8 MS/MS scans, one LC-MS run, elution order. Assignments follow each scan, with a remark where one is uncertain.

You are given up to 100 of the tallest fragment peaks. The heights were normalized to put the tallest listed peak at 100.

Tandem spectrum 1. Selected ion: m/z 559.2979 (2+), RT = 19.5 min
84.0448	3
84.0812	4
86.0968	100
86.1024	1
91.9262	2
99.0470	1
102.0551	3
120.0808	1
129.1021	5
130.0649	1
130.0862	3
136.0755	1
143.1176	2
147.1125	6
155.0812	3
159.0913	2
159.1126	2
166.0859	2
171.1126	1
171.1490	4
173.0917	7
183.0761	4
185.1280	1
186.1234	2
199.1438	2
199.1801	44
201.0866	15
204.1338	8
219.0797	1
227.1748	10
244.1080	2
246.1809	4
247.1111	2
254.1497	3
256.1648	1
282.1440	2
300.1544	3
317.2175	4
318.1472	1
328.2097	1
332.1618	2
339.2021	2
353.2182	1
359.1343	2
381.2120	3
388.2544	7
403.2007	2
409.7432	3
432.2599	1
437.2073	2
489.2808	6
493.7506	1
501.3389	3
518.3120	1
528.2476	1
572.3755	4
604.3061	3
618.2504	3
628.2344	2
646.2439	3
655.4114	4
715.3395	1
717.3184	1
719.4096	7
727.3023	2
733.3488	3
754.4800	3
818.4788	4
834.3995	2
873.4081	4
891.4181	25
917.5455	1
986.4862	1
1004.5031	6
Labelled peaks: none made
Putative peptide: unassigned
Measured neutral mass: 1116.581 Da

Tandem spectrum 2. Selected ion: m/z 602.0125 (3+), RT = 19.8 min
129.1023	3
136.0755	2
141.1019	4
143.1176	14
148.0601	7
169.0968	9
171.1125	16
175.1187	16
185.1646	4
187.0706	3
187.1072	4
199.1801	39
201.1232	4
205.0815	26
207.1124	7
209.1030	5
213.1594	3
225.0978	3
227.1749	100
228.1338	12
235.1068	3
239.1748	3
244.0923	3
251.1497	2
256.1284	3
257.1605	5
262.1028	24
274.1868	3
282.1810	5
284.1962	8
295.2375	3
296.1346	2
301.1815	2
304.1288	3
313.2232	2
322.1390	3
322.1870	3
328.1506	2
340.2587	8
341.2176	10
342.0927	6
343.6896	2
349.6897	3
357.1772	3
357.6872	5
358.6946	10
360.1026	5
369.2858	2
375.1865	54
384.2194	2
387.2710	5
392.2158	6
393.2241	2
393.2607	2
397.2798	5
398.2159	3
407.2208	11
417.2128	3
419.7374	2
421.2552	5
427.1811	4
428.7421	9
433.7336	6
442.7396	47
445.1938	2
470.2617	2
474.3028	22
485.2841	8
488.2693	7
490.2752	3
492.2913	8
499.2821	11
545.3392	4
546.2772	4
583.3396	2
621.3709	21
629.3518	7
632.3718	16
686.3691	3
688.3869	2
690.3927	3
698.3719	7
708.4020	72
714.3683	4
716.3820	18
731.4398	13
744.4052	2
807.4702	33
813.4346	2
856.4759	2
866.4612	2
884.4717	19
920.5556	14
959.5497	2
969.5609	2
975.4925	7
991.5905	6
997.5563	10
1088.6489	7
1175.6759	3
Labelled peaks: 175.1187 = y1 +R; 274.1868 = y2 +V; 387.2710 = y3 +I; 474.3028 = y4 +S; 621.3709 = y5 +F; 708.4020 = y6 +S; 807.4702 = y7 +V; 920.5556 = y8 +L; 991.5905 = y9 +A; 1088.6489 = y10 +P; 1175.6759 = y11 +S; 171.1125 = b2 +AV; 284.1962 = b3 +L; 421.2552 = b4 +H; 492.2913 = b5 +A; 629.3518 = b6 +H; 716.3820 = b7 +S; 358.6946 = b7^2+; 813.4346 = b8 +P; 407.2208 = b8^2+; 884.4717 = b9 +A; 442.7396 = b9^2+; 997.5563 = b10 +L; 499.2821 = b10^2+; 257.1605 = y2-17; 690.3927 = y6-18; 698.3719 = b7-18; 349.6897 = b7-18^2+; 398.2159 = b8-18^2+; 866.4612 = b9-18; 433.7336 = b9-18^2+; 490.2752 = b10-18^2+; 143.1176 = a2; 393.2607 = a4; 688.3869 = a7; 856.4759 = a9; 969.5609 = a10; 141.1019 = int PA-28; 169.0968 = int PA; 185.1646 = int VL-28; 187.1072 = int VS; 201.1232 = int SI; 207.1124 = int SF-28; 209.1030 = int HA; 213.1594 = int VL; 225.0978 = int HS; 235.1068 = int SF; 251.1497 = int LH; 256.1284 = int SPA; 282.1810 = int PAL; 296.1346 = int AHS; 304.1288 = int SFS-18; 322.1390 = int SFS; 322.1870 = int LHA
Putative peptide: AVLHAHSPALVSFSIVR
Confidence: 99%
Other candidates: none in contention
Monoisotopic mass: 1803.0155 Da
Explained intensity: 53%
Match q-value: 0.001
Measured neutral mass: 1803.016 Da
Specificity: one end was not made by the enzyme

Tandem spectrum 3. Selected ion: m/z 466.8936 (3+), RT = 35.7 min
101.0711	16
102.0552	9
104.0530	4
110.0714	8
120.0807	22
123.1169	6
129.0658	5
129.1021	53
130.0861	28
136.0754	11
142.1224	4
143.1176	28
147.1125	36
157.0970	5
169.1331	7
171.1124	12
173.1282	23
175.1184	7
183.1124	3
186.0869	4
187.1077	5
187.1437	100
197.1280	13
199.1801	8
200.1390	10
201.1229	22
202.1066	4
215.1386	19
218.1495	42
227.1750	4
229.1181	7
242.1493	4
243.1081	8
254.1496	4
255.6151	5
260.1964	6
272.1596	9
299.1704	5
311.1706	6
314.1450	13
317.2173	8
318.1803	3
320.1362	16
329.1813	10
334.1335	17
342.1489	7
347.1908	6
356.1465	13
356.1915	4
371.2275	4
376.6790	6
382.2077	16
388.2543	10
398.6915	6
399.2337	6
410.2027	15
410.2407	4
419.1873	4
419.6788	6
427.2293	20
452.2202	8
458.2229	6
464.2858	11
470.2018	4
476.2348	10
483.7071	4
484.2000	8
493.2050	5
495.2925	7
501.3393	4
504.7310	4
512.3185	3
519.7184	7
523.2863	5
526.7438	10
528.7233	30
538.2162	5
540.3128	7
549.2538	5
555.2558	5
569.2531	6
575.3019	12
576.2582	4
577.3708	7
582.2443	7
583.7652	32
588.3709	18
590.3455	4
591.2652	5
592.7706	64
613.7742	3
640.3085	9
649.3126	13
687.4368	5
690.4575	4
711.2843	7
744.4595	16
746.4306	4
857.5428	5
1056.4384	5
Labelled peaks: 147.1125 = y1 +K; 218.1495 = y2 +A; 347.1908 = y3 +E; 476.2348 = y4 +E; 575.3019 = y5 +V; 549.2538 = y9^2+; 592.7706 = y10^2+ +S; 649.3126 = y11^2+ +L; 215.1386 = b2 +TL; 582.2443 = b5 +SLE[Cation:Ca]; 711.2843 = b6 +E; 129.1021 = y1-18; 130.0861 = y1-17; 200.1390 = y2-18; 201.1229 = y2-17; 329.1813 = y3-18; 458.2229 = y4-18; 483.7071 = y8-18^2+; 484.2000 = y8-17^2+; 583.7652 = y10-18^2+; 640.3085 = y11-18^2+; 197.1280 = b2-18; 187.1437 = a2; 102.0552 = immonium E
Putative peptide: TLSLEEIVEEAK with a calcium ion in place of two protons (+37.947 Da) (unlocalised)
Confidence: 90%
Other candidates: none in contention
Measured neutral mass: 1397.659 Da

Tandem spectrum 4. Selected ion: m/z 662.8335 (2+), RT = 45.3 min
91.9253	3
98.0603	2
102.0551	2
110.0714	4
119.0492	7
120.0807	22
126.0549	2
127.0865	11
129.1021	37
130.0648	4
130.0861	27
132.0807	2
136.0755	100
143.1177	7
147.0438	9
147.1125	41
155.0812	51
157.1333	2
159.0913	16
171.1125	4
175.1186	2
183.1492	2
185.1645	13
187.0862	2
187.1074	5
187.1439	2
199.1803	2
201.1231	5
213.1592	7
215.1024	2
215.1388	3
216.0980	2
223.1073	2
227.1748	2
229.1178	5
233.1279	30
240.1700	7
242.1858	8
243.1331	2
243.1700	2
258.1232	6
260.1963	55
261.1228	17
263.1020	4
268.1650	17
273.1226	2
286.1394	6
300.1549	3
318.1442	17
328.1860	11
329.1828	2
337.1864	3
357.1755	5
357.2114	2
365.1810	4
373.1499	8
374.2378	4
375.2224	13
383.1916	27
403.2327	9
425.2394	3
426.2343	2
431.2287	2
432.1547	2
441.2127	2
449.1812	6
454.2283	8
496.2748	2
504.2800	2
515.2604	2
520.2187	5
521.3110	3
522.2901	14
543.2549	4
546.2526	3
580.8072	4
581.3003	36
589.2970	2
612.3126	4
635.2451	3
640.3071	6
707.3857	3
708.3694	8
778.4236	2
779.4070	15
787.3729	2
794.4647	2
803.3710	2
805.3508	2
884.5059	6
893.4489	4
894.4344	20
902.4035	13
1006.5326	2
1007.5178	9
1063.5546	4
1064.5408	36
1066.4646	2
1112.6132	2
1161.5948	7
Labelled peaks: 147.1125 = y1 +K; 260.1963 = y2 +L; 375.2224 = y3 +N[Deamidated]; 522.2901 = y4 +F; 708.3694 = y5 +W; 779.4070 = y6 +A; 894.4344 = y7 +D; 1007.5178 = y8 +L; 1064.5408 = y9 +G; 1161.5948 = y10 +P; 581.3003 = y10^2+; 261.1228 = b2 +YP; 318.1442 = b3 +G; 431.2287 = b4 +L; 546.2526 = b5 +D; 803.3710 = b7 +AW; 129.1021 = y1-18; 130.0861 = y1-17; 242.1858 = y2-18; 243.1700 = y2-17; 357.2114 = y3-18; 504.2800 = y4-18; 233.1279 = a2; 403.2327 = a4; 127.0865 = int PG-28; 143.1177 = int GL-28; 155.0812 = int PG; 171.1125 = int GL; 201.1231 = int LD-28; 229.1178 = int LD; 258.1232 = int AW; 263.1020 = int FN[Deamidated]; 268.1650 = int PGL; 286.1394 = int GLD; 300.1549 = int LDA; 357.1755 = int GLDA; 373.1499 = int DAW; 383.1916 = int PGLD; 449.1812 = int WFN[Deamidated]; 454.2283 = int PGLDA; 520.2187 = int DAWF; 640.3071 = int PGLDAW; 120.0807 = immonium F; 136.0755 = immonium Y; 159.0913 = immonium W
Putative peptide: YPGLDAWFN[Deamidated]LK
Confidence: 99%
Other candidates: none in contention
Monoisotopic mass: 1323.6499 Da
Explained intensity: 79%
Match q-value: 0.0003
Measured neutral mass: 1323.652 Da

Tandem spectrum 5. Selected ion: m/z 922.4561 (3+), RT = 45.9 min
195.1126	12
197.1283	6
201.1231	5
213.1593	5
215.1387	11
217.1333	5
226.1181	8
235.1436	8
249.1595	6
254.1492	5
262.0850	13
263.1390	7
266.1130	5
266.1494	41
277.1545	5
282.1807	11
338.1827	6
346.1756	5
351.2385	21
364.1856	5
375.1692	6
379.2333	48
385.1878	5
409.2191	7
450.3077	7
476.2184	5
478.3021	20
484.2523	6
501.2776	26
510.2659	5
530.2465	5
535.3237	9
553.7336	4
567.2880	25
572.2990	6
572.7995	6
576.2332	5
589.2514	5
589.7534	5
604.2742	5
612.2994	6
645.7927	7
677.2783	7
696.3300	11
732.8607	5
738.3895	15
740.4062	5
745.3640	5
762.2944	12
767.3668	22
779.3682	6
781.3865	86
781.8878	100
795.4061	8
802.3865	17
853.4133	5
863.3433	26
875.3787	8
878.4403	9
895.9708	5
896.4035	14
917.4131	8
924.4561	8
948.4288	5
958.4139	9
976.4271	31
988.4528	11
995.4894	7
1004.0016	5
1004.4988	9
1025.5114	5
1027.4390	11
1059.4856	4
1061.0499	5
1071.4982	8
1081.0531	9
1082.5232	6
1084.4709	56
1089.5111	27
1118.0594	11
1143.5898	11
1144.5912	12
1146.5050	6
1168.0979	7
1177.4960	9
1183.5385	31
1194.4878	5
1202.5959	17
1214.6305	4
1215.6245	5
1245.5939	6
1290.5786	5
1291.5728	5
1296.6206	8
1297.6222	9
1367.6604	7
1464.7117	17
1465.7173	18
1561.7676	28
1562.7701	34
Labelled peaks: 338.1827 = y2 +YR; 409.2191 = y3 +A; 510.2659 = y4 +T; 567.2880 = y5 +G; 696.3300 = y6 +E; 767.3668 = y7 +A; 896.4035 = y8 +E; 1084.4709 = y10 +GM; 1183.5385 = y11 +V; 1296.6206 = y12 +I; 1367.6604 = y13 +A; 1464.7117 = y14 +P; 732.8607 = y14^2+; 1561.7676 = y15 +P; 781.3865 = y15^2+; 530.2465 = b5; 677.2783 = b6 +M[Oxidation]; 863.3433 = b8 +AD; 976.4271 = b9 +I; 1089.5111 = b10 +I; 1202.5959 = b11 +I; 958.4139 = b9-18; 1025.5114 = b10-64; 1071.4982 = b10-18; 948.4288 = a9; 266.1494 = int PPA; 282.1807 = int PAI; 379.2333 = int IPPA; 478.3021 = int PPAIV; 535.3237 = int PPAIVG; 576.2332 = int PTTEM[Oxidation]; 781.8878 = y15^2+ 13C; 1297.6222 = y12 13C; 1465.7173 = y14 13C; 1562.7701 = y15 13C
Putative peptide: TPTTEM[Oxidation]ADIIIPPAIVGMEAEGTAYR as its M+2 isotope
Confidence: 99%
Other candidates: none in contention
Monoisotopic mass: 2762.3507 Da
Explained intensity: 61%
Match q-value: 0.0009
Measured neutral mass: 2764.346 Da (M+2 peak)

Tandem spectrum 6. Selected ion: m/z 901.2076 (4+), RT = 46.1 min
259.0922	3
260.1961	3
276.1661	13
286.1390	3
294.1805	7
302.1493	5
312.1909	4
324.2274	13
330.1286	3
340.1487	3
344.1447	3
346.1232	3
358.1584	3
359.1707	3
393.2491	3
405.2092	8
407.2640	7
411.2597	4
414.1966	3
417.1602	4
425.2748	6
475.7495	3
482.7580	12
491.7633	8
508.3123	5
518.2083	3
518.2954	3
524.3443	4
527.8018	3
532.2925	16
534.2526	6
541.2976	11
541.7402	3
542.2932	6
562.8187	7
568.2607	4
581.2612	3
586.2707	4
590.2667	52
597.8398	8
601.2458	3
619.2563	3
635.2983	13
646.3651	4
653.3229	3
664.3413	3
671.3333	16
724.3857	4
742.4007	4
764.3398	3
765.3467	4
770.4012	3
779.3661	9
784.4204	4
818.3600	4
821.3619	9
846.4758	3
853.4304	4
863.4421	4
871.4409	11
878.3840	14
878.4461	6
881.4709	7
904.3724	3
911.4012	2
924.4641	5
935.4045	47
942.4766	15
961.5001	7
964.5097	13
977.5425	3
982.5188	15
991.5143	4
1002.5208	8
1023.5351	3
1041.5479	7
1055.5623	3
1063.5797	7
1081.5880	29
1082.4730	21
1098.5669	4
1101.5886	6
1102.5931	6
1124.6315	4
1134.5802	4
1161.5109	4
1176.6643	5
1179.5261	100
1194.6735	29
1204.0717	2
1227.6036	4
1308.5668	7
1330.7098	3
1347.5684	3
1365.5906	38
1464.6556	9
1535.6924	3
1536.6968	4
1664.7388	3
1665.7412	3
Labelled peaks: 276.1661 = y2 +TR; 405.2092 = y3 +E; 534.2526 = y4 +E; 635.2983 = y5 +T; 764.3398 = y6 +E; 821.3619 = y7 +G; 878.3840 = y8 +G; 935.4045 = y9 +G; 1082.4730 = y10 +F; 541.7402 = y10^2+; 1179.5261 = y11 +P; 590.2667 = y11^2+; 1308.5668 = y12 +E; 1365.5906 = y13 +G; 1464.6556 = y14 +V; 1535.6924 = y15 +A; 1664.7388 = y16 +E; 414.1966 = b4; 542.2932 = b5 +K; 671.3333 = b6 +E; 881.4709 = b8 +PL; 982.5188 = b9 +T; 491.7633 = b9^2+; 1081.5880 = b10 +V; 541.2976 = b10^2+; 1194.6735 = b11 +L; 597.8398 = b11^2+; 646.3651 = b12^2+ +P; 1161.5109 = y11-18; 581.2612 = y11-18^2+; 1347.5684 = y13-18; 653.3229 = b6-18; 964.5097 = b9-18; 482.7580 = b9-18^2+; 1063.5797 = b10-18; 532.2925 = b10-18^2+; 1176.6643 = b11-18; 259.0922 = int EE; 286.1390 = int VGE; 294.1805 = int PLT-18; 302.1493 = int PFG; 312.1909 = int PLT; 324.2274 = int LPL; 330.1286 = int EEA; 346.1232 = int SEE; 359.1707 = int PFGG; 411.2597 = int PLTV; 417.1602 = int SEEA; 425.2748 = int PLLT; 524.3443 = int PLTVL; 765.3467 = y6 13C; 1536.6968 = y15 13C; 1665.7412 = y16 13C
Putative peptide: LANDKEPLTVLPLLTTSEEAVGEPFGGGETEETR as its M+2 isotope
Confidence: 99%
Other candidates: none in contention
Monoisotopic mass: 3598.7890 Da
Explained intensity: 75%
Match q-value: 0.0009
Measured neutral mass: 3600.801 Da (M+2 peak)

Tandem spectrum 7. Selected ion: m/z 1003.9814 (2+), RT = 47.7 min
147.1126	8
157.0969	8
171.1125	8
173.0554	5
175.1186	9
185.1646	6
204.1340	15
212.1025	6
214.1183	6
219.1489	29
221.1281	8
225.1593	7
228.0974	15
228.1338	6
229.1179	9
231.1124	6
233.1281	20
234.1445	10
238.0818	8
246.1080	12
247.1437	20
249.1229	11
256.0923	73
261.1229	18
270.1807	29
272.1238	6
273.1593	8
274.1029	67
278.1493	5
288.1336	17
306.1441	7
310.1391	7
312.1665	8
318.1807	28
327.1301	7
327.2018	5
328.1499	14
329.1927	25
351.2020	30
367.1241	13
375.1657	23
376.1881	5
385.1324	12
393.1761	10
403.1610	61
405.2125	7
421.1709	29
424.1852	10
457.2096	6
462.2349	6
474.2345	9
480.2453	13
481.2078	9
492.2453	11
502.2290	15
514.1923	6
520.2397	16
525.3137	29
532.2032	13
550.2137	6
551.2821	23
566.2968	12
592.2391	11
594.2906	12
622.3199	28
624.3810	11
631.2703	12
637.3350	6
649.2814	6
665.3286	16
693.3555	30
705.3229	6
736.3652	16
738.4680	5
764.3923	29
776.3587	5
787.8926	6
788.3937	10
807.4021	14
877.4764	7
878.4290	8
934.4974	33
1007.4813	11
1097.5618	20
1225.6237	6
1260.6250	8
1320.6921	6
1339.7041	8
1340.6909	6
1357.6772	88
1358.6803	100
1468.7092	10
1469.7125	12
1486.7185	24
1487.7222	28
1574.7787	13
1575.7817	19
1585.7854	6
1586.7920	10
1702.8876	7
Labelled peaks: 147.1126 = y1 +K; 204.1340 = y2 +G; 351.2020 = y3 +F; 480.2453 = y4 +E; 551.2821 = y5 +A; 622.3199 = y6 +A; 693.3555 = y7 +A; 764.3923 = y8 +A; 877.4764 = y9 +L; 934.4974 = y10 +G; 1097.5618 = y11 +Y; 1260.6250 = y12 +Y; 1357.6772 = y13 +P; 1486.7185 = y14 +E; 1585.7854 = y15 +V; 173.0554 = b2 +DG; 274.1029 = b3 +T; 421.1709 = b4 +F; 520.2397 = b5 +V; 649.2814 = b6 +E; 462.2349 = y4-18; 1468.7092 = y14-18; 256.0923 = b3-18; 403.1610 = b4-18; 502.2290 = b5-18; 631.2703 = b6-18; 246.1080 = a3; 393.1761 = a4; 492.2453 = a5; 171.1125 = int GL; 214.1183 = int AAA; 219.1489 = int FV-28; 221.1281 = int TF-28; 229.1179 = int VE; 231.1124 = int TF-18; 233.1281 = int PY-28; 247.1437 = int FV; 249.1229 = int TF; 261.1229 = int PY; 272.1238 = int AAE; 288.1336 = int GTF-18; 306.1441 = int GTF; 327.2018 = int LAAA; 376.1881 = int FVE; 405.2125 = int GTFV; 424.1852 = int PYY; 481.2078 = int PYYG; 594.2906 = int PYYGL; 665.3286 = int PYYGLA; 1358.6803 = y13 13C; 1469.7125 = y14-18 13C; 1487.7222 = y14 13C; 1586.7920 = y15 13C
Putative peptide: DGTFVEPYYGLAAAAEFGK as its M+1 isotope
Confidence: 99%
Other candidates: none in contention
Monoisotopic mass: 2004.9469 Da
Explained intensity: 68%
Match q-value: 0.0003
Measured neutral mass: 2005.948 Da (M+1 peak)

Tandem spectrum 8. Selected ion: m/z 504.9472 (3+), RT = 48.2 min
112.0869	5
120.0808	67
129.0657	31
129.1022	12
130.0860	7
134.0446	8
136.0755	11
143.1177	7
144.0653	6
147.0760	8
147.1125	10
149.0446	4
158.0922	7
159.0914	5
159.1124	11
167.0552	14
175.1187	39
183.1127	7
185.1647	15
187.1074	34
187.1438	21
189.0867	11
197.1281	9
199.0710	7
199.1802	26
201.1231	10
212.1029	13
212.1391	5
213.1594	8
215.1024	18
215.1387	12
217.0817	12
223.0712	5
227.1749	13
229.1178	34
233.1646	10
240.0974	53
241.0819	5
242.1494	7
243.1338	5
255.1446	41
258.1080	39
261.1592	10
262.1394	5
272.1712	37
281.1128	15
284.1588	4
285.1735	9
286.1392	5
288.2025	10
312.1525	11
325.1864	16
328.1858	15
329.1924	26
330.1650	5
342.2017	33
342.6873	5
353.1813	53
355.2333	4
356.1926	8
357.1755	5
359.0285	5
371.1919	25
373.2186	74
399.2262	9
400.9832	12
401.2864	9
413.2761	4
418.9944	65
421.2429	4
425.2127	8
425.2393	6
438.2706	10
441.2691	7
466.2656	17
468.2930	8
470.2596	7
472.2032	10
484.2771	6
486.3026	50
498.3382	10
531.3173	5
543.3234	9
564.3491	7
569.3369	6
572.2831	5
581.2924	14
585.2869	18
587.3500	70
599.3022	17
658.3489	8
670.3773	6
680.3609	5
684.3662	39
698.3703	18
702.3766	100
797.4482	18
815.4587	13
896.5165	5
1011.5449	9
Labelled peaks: 175.1187 = y1 +R; 272.1712 = y2 +P; 373.2186 = y3 +T; 486.3026 = y4 +L; 587.3500 = y5 +T; 258.1080 = b2 +EQ; 371.1919 = b3 +L; 470.2596 = b4 +V; 585.2869 = b5 +D; 158.0922 = y1-17; 255.1446 = y2-17; 356.1926 = y3-17; 468.2930 = y4-18; 569.3369 = y5-18; 285.1735 = y5-18^2+; 240.0974 = b2-18; 241.0819 = b2-17; 353.1813 = b3-18; 328.1858 = int LVD; 342.2017 = int VLE; 112.0869 = immonium R-17
Putative peptide: EQLVDVLETLTPR
Confidence: 70%
Other candidates: another sequence or form, 30%
Measured neutral mass: 1511.820 Da

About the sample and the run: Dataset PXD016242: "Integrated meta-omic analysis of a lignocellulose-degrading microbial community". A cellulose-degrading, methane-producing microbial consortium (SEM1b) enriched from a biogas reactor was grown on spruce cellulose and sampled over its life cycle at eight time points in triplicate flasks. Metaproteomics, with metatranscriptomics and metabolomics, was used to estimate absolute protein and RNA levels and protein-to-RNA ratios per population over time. The sample: organism: SEM1b microbial consortium (Ruminiclostridium thermocellum, Coprothermobacter proteolyticus, Methanothermobacter thermautotrophicus and others); material: cells from culture; medium: spruce cellulose medium; time: 18 h. Digested with trypsin. MS2 spectra: HCD, acquired on Q Exactive.